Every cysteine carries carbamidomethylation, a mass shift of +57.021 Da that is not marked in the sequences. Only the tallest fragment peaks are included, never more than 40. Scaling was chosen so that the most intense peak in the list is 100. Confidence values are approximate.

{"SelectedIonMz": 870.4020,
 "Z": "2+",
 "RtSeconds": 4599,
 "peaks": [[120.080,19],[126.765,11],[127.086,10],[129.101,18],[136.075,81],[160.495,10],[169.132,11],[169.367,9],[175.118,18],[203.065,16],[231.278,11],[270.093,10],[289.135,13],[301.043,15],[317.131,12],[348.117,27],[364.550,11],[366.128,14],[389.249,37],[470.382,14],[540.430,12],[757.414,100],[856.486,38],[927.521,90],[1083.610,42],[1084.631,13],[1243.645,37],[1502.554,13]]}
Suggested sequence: DSYMCGVAVGPVDLTR
Certainty: 0.99
Lower-ranked matches: none
Modified residues: only the fixed ones | Formula: C73H118N20O25S2 | Monoisotopic mass: 1738.8018 Da | Backbone bonds with an ion: 9 of 15 | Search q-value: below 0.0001 | Protein: HD/PDEase domain-containing protein (NITMOv2_3545, A0A0K2GH56) | Location: 221-236 | Taxon: Nitrospira moscoviensis | Precursor neutral mass: 1738.789 Da | Order taken from the database: D1-S2, G6-V7, G10-D13, L14-T15
Assigned peaks: 136.075 imm Y | 175.118 y1 | 203.065 b2 | 348.117 b3-18 | 366.128 b3 | 389.249 y3 | 757.414 y7 | 856.486 y8 | 927.521 y9 | 1083.610 y11 | 1243.645 y12

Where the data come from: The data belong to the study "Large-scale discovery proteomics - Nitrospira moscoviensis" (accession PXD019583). Source species: Nitrospira moscoviensis. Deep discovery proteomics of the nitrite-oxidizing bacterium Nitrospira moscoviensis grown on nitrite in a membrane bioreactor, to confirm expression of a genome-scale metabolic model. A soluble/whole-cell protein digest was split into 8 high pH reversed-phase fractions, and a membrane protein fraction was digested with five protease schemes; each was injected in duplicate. Conditions of this sample: run type: fraction series; strain: M-1; genome: NZ_CP011801.1; material: cells; medium: NOB mineral salts medium with nitrite; setting: membrane bioreactor, steady state; extract: soluble protein fraction, high pH reversed-phase fractionated; fraction: high pH fraction 8. The digestion used trypsin. MS/MS acquired on Q Exactive.